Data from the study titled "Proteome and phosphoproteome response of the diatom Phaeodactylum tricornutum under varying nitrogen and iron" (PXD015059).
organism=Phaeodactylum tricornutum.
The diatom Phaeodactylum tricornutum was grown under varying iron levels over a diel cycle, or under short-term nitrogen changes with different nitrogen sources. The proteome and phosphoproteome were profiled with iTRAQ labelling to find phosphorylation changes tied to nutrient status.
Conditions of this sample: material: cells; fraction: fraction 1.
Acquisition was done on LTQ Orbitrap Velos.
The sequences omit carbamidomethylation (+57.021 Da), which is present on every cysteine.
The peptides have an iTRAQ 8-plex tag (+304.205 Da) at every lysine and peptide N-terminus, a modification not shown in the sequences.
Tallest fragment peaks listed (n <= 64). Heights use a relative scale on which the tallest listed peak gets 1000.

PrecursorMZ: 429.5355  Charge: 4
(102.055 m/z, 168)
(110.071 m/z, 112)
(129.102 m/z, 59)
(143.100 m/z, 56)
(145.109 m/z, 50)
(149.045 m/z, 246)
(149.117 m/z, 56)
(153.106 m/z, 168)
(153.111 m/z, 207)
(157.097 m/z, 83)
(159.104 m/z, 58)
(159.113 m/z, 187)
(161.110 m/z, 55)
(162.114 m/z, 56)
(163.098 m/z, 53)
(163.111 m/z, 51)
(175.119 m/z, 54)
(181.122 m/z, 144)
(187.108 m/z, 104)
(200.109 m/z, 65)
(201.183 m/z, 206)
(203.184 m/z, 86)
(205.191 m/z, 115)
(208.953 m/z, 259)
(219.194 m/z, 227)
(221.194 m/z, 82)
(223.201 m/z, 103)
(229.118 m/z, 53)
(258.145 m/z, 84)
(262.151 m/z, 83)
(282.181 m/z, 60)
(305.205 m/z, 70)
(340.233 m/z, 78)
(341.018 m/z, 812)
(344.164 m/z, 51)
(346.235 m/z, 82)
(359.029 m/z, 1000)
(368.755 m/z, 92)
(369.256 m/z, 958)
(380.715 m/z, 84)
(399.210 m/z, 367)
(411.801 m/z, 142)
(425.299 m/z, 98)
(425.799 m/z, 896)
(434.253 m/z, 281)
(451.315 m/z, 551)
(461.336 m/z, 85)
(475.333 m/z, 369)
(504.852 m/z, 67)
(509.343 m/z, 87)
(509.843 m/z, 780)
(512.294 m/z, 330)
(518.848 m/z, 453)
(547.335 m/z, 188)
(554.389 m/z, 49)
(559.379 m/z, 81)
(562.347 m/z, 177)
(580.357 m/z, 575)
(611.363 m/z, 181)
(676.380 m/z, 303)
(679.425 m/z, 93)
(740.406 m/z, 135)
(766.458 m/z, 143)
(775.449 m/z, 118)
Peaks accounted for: 369.26 (b1^2+), 425.80 (b2^2+), 509.84 (b4-H2O^2+), 580.36 (y2), 451.32 (y1), 518.85 (b4^2+), 475.33 (b3^2+), 562.35 (y2-H2O), 102.06 (imm. E), 766.46 (y4), 679.43 (y3), 559.38 (b5-H2O^2+), 305.21 (cleaved tag)
Best match: KLVSVEK [confident]
Modifications: only the fixed ones; Monoisotopic mass: 1714.1121 Da; Stretches of unproven order: none